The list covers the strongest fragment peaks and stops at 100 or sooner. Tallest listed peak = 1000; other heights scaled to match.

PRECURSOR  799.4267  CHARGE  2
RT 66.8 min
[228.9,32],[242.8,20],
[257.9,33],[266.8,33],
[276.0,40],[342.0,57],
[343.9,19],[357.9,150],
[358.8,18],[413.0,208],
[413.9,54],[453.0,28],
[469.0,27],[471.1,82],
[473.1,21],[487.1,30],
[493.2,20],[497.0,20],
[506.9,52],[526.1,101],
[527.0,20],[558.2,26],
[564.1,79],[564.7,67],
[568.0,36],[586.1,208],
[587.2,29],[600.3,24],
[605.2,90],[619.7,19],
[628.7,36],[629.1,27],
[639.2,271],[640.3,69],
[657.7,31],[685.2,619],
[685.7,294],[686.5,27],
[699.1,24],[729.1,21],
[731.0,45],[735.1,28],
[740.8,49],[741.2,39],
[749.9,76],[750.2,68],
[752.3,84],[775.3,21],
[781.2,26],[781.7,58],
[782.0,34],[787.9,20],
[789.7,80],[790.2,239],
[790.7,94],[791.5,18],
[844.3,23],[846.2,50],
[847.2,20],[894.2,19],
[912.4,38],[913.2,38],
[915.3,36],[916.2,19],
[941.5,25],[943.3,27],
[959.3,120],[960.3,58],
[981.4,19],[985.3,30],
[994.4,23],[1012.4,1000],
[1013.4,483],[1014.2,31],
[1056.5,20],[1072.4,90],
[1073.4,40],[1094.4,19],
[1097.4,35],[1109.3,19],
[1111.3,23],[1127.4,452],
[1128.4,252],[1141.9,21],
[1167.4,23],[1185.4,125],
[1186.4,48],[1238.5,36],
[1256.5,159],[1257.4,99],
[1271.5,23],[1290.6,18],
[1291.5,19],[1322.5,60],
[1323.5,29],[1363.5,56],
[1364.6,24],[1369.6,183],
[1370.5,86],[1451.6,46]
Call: VELEDPYILIHEK 0.65; else VELEDPYILLHEK 0.30
Precursor neutral mass: 1596.839 Da
Fragment assignments (best match): b2 (228.9), y2-H2O (257.9), y2 (276.0), b3 (342.0), y3 (413.0), y3 isotope (413.9), b4-H2O (453.0), b4 (471.1), y4 (526.1), y4 isotope (527.0), a5 (558.2), y9++ (564.1), b5 (586.1), b5 isotope (587.2), y10++ (628.7), y5 (639.2), y5 isotope (640.3), y11++ (685.2), y12++ (749.9), y6 (752.3), prec-H2O++ (790.2), b7 (846.2), b7 isotope (847.2), y7 (915.3), y7 isotope (916.2), b8 (959.3), b8 isotope (960.3), y8-H2O (994.4), y8 (1012.4), y8 isotope (1013.4), b9 (1072.4), b9 isotope (1073.4), y9 (1127.4), y9 isotope (1128.4), b10-H2O (1167.4), b10 (1185.4), b10 isotope (1186.4), y10-H2O (1238.5), y10 (1256.5), y10 isotope (1257.4), b11 (1322.5), b11 isotope (1323.5), y11 (1369.6), y11 isotope (1370.5), b12 (1451.6)

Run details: Sample: Rhizobium cf. leguminosarum. Recorded for this sample: material: whole cell lysate; treatment: sulfoquinovose. Protein digestion was performed with trypsin. Spectra were recorded on LTQ Orbitrap Elite using CID fragmentation. Fragments were measured at unit resolution, so match them within 0.5 m/z.